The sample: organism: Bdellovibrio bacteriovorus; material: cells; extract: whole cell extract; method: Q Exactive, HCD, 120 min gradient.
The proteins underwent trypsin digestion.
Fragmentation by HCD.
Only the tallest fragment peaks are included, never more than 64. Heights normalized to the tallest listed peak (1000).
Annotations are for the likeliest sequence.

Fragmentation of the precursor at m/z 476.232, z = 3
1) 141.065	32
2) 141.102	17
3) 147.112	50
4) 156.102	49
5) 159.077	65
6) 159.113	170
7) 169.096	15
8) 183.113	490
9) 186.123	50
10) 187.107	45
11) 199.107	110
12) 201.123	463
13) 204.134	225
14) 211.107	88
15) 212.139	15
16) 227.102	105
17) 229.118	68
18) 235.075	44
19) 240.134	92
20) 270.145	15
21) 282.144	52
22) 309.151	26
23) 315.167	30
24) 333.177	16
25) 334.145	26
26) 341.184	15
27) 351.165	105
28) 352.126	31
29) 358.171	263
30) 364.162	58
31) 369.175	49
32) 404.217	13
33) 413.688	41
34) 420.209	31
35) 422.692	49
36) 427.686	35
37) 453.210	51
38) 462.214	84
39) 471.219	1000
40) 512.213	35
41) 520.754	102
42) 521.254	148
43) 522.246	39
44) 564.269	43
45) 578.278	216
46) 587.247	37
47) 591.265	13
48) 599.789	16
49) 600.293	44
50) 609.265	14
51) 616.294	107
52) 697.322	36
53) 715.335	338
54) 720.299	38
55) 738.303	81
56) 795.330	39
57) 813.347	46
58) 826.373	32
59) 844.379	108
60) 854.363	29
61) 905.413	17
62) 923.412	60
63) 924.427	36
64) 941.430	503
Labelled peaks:
147.112 y1
204.134 y2
333.177 y3
420.209 y4
521.254 y5
578.278 y6
715.335 y7
358.171 y7^2
844.379 y8
422.692 y8^2
941.430 y9
471.219 y9^2
520.754 y10^2
564.269 y11^2
599.789 y12^2
229.118 b2
186.123 y2-H2O
187.107 y2-NH3
315.167 y3-H2O
697.322 y7-H2O
826.373 y8-H2O
413.688 y8-H2O^2
923.412 y9-H2O
462.214 y9-H2O^2
211.107 b2-H2O
282.144 b3-H2O
369.175 b4-H2O
201.123 a2
141.065 int. AS-H2O
159.077 int. AS
199.107 int. PE-CO
227.102 int. PE
364.162 int. PEH
609.265 int. PEHGTS
Likeliest peptide: EVASVPEHGTSEGK 0.99
Modifications: none
Molecular formula: C59H95N17O24
From protein: A rare lipoprotein A (rlpA, Q6MI39)
Position in protein: 59-72
Protein's organism: Bdellovibrio bacteriovorus
Measured neutral mass: 1425.674 Da
Order not fixed by the main ion series: E1-V2